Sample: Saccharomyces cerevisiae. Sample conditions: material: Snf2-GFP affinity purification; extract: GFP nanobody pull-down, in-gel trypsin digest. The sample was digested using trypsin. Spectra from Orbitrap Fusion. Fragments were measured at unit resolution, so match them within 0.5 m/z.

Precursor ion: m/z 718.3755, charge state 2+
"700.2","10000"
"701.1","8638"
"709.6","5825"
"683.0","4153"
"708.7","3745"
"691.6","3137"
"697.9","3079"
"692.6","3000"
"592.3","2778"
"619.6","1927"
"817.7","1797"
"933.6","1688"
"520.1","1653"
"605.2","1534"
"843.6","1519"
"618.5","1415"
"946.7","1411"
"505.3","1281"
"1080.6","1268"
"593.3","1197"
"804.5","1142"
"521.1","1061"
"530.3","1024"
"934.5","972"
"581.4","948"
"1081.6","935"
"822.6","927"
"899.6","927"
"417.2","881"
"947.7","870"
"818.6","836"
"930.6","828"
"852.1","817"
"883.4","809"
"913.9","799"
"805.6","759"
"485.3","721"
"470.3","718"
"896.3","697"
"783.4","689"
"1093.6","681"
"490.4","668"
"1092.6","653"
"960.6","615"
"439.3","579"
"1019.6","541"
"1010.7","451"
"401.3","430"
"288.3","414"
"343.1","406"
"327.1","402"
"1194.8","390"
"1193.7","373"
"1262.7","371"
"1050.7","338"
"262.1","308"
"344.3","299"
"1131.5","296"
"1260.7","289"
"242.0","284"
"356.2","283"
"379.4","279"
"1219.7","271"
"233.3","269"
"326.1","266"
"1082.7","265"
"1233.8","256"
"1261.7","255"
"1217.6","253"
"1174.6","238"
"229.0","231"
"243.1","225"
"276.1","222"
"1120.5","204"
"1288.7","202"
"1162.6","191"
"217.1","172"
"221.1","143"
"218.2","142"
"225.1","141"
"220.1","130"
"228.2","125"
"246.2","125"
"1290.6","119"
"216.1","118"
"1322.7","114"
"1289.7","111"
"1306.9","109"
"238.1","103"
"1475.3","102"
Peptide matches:
- IDNFESSIIEIR [strong]
Modified residues: none
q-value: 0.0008
Protein's organism: Saccharomyces cerevisiae
Matched peaks: 288.3 (y2) | 326.1 (b3-NH3) | 343.1 (b3) | 417.2 (y3) | 490.4 (b4) | 530.3 (y4) | 619.6 (b5) | 709.6 (prec-H2O^2) | 817.7 (y7) | 818.6 (y7 iso1) | 946.7 (y8) | 947.7 (y8 iso1) | 1019.6 (b9) | 1233.8 (a11)